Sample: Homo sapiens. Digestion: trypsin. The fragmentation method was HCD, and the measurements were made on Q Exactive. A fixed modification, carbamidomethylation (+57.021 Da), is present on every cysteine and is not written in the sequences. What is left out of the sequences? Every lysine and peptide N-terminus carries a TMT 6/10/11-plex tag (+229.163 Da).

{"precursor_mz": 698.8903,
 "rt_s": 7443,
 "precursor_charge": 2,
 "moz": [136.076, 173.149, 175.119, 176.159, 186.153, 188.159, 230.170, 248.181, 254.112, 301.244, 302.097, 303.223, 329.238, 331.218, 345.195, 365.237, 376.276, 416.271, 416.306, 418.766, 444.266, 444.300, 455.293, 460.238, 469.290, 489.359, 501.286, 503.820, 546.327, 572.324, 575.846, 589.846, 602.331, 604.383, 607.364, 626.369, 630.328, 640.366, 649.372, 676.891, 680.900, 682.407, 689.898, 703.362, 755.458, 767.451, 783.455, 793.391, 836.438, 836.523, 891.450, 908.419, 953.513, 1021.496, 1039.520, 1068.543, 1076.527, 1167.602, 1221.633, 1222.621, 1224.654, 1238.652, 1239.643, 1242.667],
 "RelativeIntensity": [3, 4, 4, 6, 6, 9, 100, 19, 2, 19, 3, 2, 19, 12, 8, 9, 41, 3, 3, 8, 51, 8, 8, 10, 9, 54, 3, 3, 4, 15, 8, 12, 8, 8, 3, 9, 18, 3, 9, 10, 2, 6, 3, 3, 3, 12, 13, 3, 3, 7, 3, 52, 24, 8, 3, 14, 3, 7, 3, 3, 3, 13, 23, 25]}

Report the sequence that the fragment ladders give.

The precursor's neutral mass is 1395.766 Da, given m/z 698.8903 and charge 2+.

y ladder from the C-terminus, baseline water + proton = 19.018:
y1 376.276: +357.258 = K(+229.16)
y2 489.359: +113.083 = L/I
y3 604.383: +115.024 = D
y4 767.451: +163.068 = Y
y 953.513: +186.062 = a gap consistent with W, or A + D, or E + G
y 1068.543: +115.030 = D
Difference between MH+ and the last y ion: 328.23 = V with the terminal +229.16

We read the b series from the N-terminus, starting from a proton (1.007):
b1 329.238: +328.231 = V with the terminal +229.16
b2 444.266: +115.028 = D
b3 501.286: +57.020 = G
b4 630.328: +129.042 = E
b5 793.391: +163.063 = Y
b6 908.419: +115.028 = D
b7 1021.496: +113.077 = L/I
From the final b ion to the full peptide (MH+, water subtracted): 357.27 = K(+229.16)

VDGEYDLK matches; calculated mass 1395.765 Da. Telling L from I takes more than these masses.

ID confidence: almost certain, 99%
Fragment annotation:
230.17  whole tag
489.36  y2
908.42  b6
444.27  b2
376.28  y1
953.51  y6
301.24  a1
329.24  b1
630.33  b4
1068.54  y7
767.45  y4
1021.50  b7
602.33  a4
604.38  y3
136.08  imm(Y)
793.39  b5
501.29  b3
302.10  int(DGE)
416.27  a2